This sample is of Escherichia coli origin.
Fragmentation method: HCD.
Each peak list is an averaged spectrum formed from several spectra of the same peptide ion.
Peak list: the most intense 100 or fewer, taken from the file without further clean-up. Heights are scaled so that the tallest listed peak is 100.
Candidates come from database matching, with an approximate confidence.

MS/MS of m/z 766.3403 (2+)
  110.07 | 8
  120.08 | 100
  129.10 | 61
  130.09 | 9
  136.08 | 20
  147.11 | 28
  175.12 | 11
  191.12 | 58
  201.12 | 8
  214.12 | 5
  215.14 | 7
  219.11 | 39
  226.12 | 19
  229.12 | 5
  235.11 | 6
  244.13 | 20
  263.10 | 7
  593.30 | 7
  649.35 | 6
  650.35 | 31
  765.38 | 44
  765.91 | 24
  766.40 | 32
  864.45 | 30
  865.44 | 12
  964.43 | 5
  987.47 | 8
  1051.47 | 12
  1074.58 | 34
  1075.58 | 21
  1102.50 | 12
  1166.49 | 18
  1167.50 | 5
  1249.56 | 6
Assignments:
* 120.08 = imm. F
* 129.10 = y1-H2O
* 130.09 = y1-NH3
* 147.11 = y1
* 191.12 = a2
* 219.11 = b2
* 235.11 = int FD-CO
* 263.10 = int FD
* 964.43 = y8
* 987.47 = y9-CH4SO
* 1051.47 = y9
* 1102.50 = y10-CH4SO
* 1166.49 = y10
* 1167.50 = y10+i
* 1249.56 = y11-CH4SO
Proposed peptides:
* AFFDSNNDDM[Oxidation]LVK (confidence 0.90)
Formula: C66H98N16O24S | Calculated monoisotopic mass: 1530.6661 Da | Share of listed intensity explained: 52% | Protein: Putative glycosyltransferase WbbK (wbbK, P37751) | Stretches of unproven order: A1-F2, N6-V12